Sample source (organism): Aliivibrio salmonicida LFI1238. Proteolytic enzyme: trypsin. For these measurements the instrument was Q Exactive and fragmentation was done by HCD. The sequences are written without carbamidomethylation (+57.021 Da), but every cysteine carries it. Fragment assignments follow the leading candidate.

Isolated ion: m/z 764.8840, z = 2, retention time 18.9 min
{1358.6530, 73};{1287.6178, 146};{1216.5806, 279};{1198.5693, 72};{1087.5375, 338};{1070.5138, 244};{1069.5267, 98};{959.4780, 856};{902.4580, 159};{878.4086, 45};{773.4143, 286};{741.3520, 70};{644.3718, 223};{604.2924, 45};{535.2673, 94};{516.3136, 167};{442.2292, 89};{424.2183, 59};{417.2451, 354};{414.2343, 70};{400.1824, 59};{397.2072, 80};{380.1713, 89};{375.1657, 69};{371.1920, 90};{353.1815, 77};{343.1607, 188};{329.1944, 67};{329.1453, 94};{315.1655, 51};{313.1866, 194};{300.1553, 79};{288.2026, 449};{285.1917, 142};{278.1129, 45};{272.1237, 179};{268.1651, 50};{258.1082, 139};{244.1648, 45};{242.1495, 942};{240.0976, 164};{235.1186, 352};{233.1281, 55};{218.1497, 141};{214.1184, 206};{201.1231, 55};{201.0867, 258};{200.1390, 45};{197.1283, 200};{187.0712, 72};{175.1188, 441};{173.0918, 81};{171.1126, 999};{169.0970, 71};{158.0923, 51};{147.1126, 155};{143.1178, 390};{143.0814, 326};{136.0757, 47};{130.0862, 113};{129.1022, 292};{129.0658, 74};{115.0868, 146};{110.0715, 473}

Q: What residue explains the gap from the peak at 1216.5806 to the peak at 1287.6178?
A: The interval measures 71.0372 and matches alanine (A), residue mass 71.0371.

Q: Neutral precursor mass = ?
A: A neutral mass of 1527.753 Da follows from (m/z − 1.00728) × 2.

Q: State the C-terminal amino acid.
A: Arginine, i.e. R.

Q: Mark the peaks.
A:
mz,ion
175.12,y1
288.20,y2
417.25,y3
516.31,y4
644.37,y5
773.41,y6
902.46,y7
959.48,y8
1087.54,y9
1216.58,y10
1287.62,y11
1358.65,y12
171.11,b2
242.15,b3
313.19,b4
442.23,b5
158.09,y1-NH3
1069.53,y9-H2O
1070.51,y9-NH3
535.27,y9-H2O²⁺
1198.57,y10-H2O
424.22,b5-H2O
143.12,a2
285.19,a4
414.23,a5
115.09,int(AA-CO)
143.08,int(AA)
173.09,int(AE-CO)
187.07,int(GE)
201.09,int(AE)
214.12,int(AAA)
240.10,int(EQ-H2O)
258.11,int(EQ)
272.12,int(AAE)
329.15,int(AEQ)
343.16,int(AAAE)
400.18,int(AAEQ)

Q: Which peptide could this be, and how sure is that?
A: VAAAEQGEEQVEIR
Confidence: 0.99

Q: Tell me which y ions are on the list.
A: y1, y2, y3, y4, y5, y6, y7, y8, y9, y10, y11 and y12.

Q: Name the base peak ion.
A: m/z: 171.1126 | Ion: b2 | Description: the first 2 residues (VA), charge 1+

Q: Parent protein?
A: Phosphoribosylformylglycinamidine cyclo-ligase (purM, B6EJU3), residues 333 to 346.

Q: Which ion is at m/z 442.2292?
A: The peak at m/z 442.2292 is assigned to b5, which represents the first 5 residues (VAAAE), charge 1+.